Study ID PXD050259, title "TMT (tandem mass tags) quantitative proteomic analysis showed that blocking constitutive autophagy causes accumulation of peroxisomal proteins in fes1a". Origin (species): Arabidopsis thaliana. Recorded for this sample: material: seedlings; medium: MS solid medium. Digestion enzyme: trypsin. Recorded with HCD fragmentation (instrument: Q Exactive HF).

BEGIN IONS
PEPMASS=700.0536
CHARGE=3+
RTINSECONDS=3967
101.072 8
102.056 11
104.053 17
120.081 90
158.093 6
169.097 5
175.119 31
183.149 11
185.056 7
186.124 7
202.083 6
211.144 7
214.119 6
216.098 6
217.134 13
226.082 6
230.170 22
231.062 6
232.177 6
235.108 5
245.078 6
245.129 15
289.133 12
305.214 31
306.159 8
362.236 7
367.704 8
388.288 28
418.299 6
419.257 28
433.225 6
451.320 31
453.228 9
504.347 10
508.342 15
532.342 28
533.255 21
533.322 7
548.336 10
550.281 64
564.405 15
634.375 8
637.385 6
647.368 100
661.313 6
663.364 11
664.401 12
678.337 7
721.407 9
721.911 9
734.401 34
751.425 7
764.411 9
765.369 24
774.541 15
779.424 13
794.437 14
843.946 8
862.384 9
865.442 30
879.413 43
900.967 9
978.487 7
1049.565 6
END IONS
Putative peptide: [TMTpro]-TAAEGMLAVAQNEGK[TMTpro]
Assignment confidence: 99%
Runners-up: none close
Error: +0.2 ppm
Bond coverage: 8 of 14
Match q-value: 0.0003
Organism: Arabidopsis thaliana
Measured neutral mass: 2097.139 Da
Stretches of unproven order: T1-A3, E4-G5, L7-A8, V9-Q11
Assignments: 101.072 [imm. Q] | 102.056 [imm. E] | 104.053 [imm. M] | 305.214 [intact tag] | 367.704 [y4-NH3++] | 451.320 [y1] | 508.342 [y2] | 548.336 [b3] | 637.385 [y3] | 734.401 [b5] | 751.425 [y4] | 865.442 [b6] | 1049.565 [b8]